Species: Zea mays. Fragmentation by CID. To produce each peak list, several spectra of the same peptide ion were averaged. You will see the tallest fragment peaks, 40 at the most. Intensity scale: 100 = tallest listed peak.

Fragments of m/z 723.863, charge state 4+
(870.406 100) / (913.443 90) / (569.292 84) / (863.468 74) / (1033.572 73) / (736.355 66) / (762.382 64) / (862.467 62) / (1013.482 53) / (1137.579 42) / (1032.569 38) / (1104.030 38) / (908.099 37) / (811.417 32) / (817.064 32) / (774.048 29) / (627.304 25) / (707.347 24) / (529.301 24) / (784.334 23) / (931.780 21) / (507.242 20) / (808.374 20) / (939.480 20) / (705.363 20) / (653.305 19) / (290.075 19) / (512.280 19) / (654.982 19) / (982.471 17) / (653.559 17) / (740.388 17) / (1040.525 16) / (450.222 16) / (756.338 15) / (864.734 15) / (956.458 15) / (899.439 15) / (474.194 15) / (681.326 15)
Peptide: VAIC[Carbamidomethyl]ELPFHPISSEWLGGHGGTC[Carbamidomethyl]VIR - 99%
Modified residues: carbamidomethylation on C4 and carbamidomethylation on C23
Chemical formula: C129H198N36O36S2
Theoretical neutral mass: 2891.4211 Da
Share of listed intensity explained: 52%
Backbone bonds with an ion: 14 of 25
Order taken from the database: P7-F8, P10-I11, S12-L16, G21-R26
Fragment assignments: 290.075 = internal C[Carbamidomethyl]E, 450.222 = y(8)^2, 474.194 = internal AIC[Carbamidomethyl]E, 507.242 = y(10)^2, 654.982 = y(18)^3, 681.326 = y(24)^4, 705.363 = y(6), 736.355 = y(20)^3, 762.382 = y(7), 774.048 = y(21)^3, 808.374 = y(15)^2, 817.064 = y(22)^3, 870.406 = y(23)^3, 899.439 = y(8), 908.099 = y(24)^3, 913.443 = y(17)^2, 931.780 = y(25)^3, 956.458 = y(9), 1013.482 = y(10), 1104.030 = y(20)^2